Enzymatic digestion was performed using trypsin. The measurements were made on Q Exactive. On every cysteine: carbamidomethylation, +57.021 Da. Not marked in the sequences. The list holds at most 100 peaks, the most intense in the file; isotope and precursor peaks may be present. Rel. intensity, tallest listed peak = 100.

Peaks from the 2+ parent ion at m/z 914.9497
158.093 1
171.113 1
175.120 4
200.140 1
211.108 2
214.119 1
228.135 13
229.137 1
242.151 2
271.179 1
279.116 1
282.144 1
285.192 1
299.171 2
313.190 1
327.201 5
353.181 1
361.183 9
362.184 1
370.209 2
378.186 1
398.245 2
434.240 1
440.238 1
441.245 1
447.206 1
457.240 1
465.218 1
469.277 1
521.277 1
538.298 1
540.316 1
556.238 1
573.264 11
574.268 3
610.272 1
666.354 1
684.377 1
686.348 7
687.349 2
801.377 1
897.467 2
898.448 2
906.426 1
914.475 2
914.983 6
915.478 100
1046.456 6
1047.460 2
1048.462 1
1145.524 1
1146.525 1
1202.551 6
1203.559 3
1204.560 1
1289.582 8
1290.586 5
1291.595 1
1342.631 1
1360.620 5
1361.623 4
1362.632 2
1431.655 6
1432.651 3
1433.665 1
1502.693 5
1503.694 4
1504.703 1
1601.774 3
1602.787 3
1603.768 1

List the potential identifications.
VQVAAASGVMNDIPDGER, 0.99

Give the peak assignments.
y1 = 175.12, y3 = 361.18, y5 = 573.26, y6 = 686.35, y7 = 801.38, y9 = 1046.46, y10 = 1145.52, y11 = 1202.55, y12 = 1289.58, y13 = 1360.62, y14 = 1431.66, y15 = 1502.69, y16 = 1601.77, b2 = 228.14, b3 = 327.20, b4 = 398.25, b5 = 469.28, b6 = 540.32, y1-17 = 158.09, y5-17 = 556.24, b2-17 = 211.11, b8-18 = 666.35, a2 = 200.14, int. VA = 171.11, int. AAA = 214.12, int. VAA = 242.15, int. QVA = 299.17, int. VAAA = 313.19, int. QVAA = 370.21, b2 isotope = 229.14, y3 isotope = 362.18, y5 isotope = 574.27, y6 isotope = 687.35, y9 isotope = 1047.46, y9 2nd isotope = 1048.46, y10 isotope = 1146.53, y11 isotope = 1203.56, y11 2nd isotope = 1204.56, y12 isotope = 1290.59, y12 2nd isotope = 1291.60, y13 isotope = 1361.62, y13 2nd isotope = 1362.63, y14 isotope = 1432.65, y14 2nd isotope = 1433.67, y15 isotope = 1503.69, y15 2nd isotope = 1504.70, y16 isotope = 1602.79

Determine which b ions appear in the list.
b2, b3, b4, b5 and b6.